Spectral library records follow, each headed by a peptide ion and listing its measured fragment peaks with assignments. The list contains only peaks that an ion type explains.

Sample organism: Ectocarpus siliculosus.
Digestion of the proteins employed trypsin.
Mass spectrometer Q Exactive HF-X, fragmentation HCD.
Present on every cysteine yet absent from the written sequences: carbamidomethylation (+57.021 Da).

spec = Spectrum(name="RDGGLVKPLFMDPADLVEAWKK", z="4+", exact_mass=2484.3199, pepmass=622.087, mz_array=[183.149, 201.123, 211.144, 229.117, 233.164, 261.159, 275.207, 284.124, 300.155, 315.180, 358.213, 380.722, 461.289, 468.788, 499.261, 532.324, 542.319, 570.337, 578.822, 598.331, 604.276, 607.840, 643.359, 661.367, 665.352, 726.426, 749.398, 760.436, 775.386, 806.911, 863.453, 873.517, 988.543, 1059.589, 1156.634, 1329.693], intensity_array=[18, 14, 18, 8, 7, 7, 14, 28, 7, 9, 9, 7, 12, 7, 16, 20, 16, 24, 18, 46, 21, 7, 9, 54, 100, 46, 8, 37, 7, 67, 12, 16, 28, 7, 14, 6], assignment=["internal-PL-CO", "internal-DL-CO", "internal-PL", "internal-DL", "internal-LF-CO", "internal-LF", "y2", "internal-DPA", "internal-ADL", "internal-WK", "internal-PLF", "y6^2+", "y3", "b9^2+", "b5", "y4", "b10^2+", "a6", "y10^2+", "b6", "internal-PLFMD", "b11^2+", "y5-H2O", "y5", "b12^2+", "b7", "b14^2+", "y6", "y13^2+", "b15^2+", "b16^2+", "y7", "y8", "y9", "y10", "b12"])
Assignment confidence: 99%

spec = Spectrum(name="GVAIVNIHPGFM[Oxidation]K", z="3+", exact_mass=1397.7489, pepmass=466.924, mz_array=[110.072, 120.081, 129.102, 130.087, 147.113, 157.097, 200.139, 228.136, 529.778, 531.293, 595.291, 732.347], intensity_array=[15, 72, 100, 8, 15, 27, 17, 15, 10, 11, 21, 7], assignment=["imm H", "imm F", "a2", "y1-NH3", "y1", "b2", "a3", "b3", "y9^2+", "y5-CH4SO", "y5", "y6"])
Assignment confidence: 99%

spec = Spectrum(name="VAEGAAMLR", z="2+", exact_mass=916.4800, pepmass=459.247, mz_array=[72.082, 84.045, 86.097, 102.055, 129.066, 143.118, 171.113, 173.092, 175.119, 187.071, 201.087, 258.109, 271.176, 288.203, 300.155, 329.146, 402.216, 419.243, 490.281, 561.321, 618.340, 729.366, 747.382, 818.418], intensity_array=[100, 4, 18, 19, 3, 93, 87, 13, 23, 3, 17, 8, 4, 16, 3, 4, 5, 15, 21, 12, 65, 6, 54, 23], assignment=["imm V", "imm E-H2O", "imm L/I", "imm E", "internal-GA", "a2", "b2", "internal-AE-CO", "y1", "internal-EG", "internal-AE", "internal-AEG", "y2-NH3", "y2", "b3", "internal-AEGA", "y3-NH3", "y3", "y4", "y5", "y6", "y7-H2O", "y7", "y8"])
Assignment confidence: 99%

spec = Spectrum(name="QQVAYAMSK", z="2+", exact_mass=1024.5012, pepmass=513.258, mz_array=[72.081, 84.045, 84.081, 101.071, 104.053, 129.102, 130.087, 136.076, 147.113, 171.113, 207.115, 216.134, 219.081, 234.145, 235.109, 239.114, 240.098, 257.124, 306.144, 334.176, 338.183, 339.167, 365.185, 405.214, 409.219, 410.204, 436.223, 440.223, 504.253, 572.280, 599.286, 643.322, 670.323, 769.390, 774.357, 861.394, 880.422], intensity_array=[40, 25, 17, 23, 20, 35, 15, 21, 41, 9, 5, 20, 4, 90, 16, 38, 100, 21, 20, 8, 14, 61, 44, 13, 14, 23, 53, 5, 97, 19, 58, 41, 81, 52, 12, 6, 3], assignment=["imm V", "imm Q-NH3", "imm K-NH3", "a1", "imm M", "y1-H2O", "y1-NH3", "imm Y", "y1", "internal-VA", "internal-AY-CO", "y2-H2O", "internal-MS", "y2", "internal-AY", "b2-H2O", "b2-NH3", "b2", "internal-AYA", "internal-VAY", "b3-H2O", "b3-NH3", "y3", "internal-VAYA", "b4-H2O", "b4-NH3", "y4", "y8-H2O^2+", "p-H2O^2+", "b5-H2O", "y5", "b6-H2O", "y6", "y7", "b7-H2O", "b8-H2O", "y8-NH3"])
Assignment confidence: 99%